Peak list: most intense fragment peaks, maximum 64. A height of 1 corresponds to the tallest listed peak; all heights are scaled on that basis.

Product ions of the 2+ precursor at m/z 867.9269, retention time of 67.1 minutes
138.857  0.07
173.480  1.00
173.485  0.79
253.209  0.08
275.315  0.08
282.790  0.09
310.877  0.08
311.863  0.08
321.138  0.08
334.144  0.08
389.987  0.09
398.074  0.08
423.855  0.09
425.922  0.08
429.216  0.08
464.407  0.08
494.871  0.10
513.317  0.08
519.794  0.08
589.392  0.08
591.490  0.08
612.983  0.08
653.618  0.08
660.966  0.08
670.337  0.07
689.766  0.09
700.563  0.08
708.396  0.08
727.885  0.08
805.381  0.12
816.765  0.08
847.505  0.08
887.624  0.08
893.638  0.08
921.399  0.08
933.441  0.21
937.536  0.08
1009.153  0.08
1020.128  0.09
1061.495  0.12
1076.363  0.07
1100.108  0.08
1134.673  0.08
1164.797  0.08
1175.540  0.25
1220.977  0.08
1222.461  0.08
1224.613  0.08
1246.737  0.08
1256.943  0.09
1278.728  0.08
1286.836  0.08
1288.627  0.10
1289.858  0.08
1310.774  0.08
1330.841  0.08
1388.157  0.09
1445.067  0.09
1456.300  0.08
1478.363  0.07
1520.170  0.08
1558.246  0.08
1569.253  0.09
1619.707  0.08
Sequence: TMTLLNGAGAGAAEGSASR
Reliability: strong, 90%
Formula: C69H119N23O27S; Theoretical neutral mass: 1733.8366 Da; Precursor mass error: +1.5 ppm; Share of listed intensity explained: 13%; Protein match: Serpin domain-containing protein (CHLRE_16g679550v5, A0A2K3CV60); Position in protein: 94-112; Taxon: Chlamydomonas reinhardtii; Measured neutral mass: 1733.839 Da; Order not shown by the fragments: T1-T3, G7-A8, G9-A10, G11-R19
Peak labels:
| m/z | ion |
|---|---|
| 334.144 | b3 |
| 429.216 | b4-H2O |
| 805.381 | y9 |
| 933.441 | y11 |
| 1061.495 | y13 |
| 1175.540 | y14 |
| 1288.627 | y15 |

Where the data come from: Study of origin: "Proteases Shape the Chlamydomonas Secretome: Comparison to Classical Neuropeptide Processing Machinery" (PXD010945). Organism: Chlamydomonas reinhardtii. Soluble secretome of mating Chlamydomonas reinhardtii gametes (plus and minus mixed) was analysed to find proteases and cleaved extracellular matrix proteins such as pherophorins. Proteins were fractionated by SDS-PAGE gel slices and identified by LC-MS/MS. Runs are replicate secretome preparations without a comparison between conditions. The sample: material: soluble secretome of mating gametes; extract: SDS-PAGE gel slice, tryptic digest. Digestion was done with trypsin. Spectra from Orbitrap Fusion, fragmentation method HCD.